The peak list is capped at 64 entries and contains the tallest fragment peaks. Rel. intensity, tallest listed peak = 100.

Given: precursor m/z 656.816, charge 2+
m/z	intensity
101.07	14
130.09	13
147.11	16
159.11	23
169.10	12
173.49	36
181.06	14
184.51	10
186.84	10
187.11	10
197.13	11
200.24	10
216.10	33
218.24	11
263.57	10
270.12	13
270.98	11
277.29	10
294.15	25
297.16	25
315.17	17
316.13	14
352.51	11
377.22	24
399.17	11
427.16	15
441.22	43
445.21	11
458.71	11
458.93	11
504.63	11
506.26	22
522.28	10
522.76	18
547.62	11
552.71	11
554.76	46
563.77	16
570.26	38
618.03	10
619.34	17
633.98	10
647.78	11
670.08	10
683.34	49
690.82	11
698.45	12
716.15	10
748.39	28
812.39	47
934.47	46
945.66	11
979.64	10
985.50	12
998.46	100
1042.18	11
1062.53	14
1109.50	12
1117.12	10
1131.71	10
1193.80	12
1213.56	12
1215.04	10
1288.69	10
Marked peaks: 147.11 is y1 +K, 294.15 is y2 +M(ox), 441.22 is y3 +F, 570.26 is y4 +E, 683.34 is y5 +L, 812.39 is y6 +E, 998.46 is y7 +W, 563.77 is y8^2+ +Q, 1213.56 is y9 +S, 187.11 is b2 +VS, 315.17 is b3 +Q, 130.09 is y1-NH3, 377.22 is y3-CH4SO, 506.26 is y4-CH4SO, 619.34 is y5-CH4SO, 748.39 is y6-CH4SO, 934.47 is y7-CH4SO, 1062.53 is y8-CH4SO, 1109.50 is y8-NH3, 554.76 is y8-H2O^2+, 169.10 is b2-H2O, 297.16 is b3-H2O, 159.11 is a2, 216.10 is int. SQ, 316.13 is int. WE, 101.07 is imm(Q)
Suggested sequence: VSQWELEFM(ox)K, probability 0.99
Modifications: oxidation on M9; Matched intensity: 62%; Backbone bonds with an ion: 9 of 9; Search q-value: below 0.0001; Species: Chlamydomonas reinhardtii; Neutral mass: 1311.617 Da; Residues whose order the peaks leave open: none

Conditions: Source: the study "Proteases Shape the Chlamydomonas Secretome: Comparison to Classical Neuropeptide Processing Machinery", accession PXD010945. Sample source (organism): Chlamydomonas reinhardtii. Conditions of this sample: material: soluble secretome of mating gametes; extract: SDS-PAGE gel slice, tryptic digest. Digestion: trypsin. The data come from Orbitrap Fusion.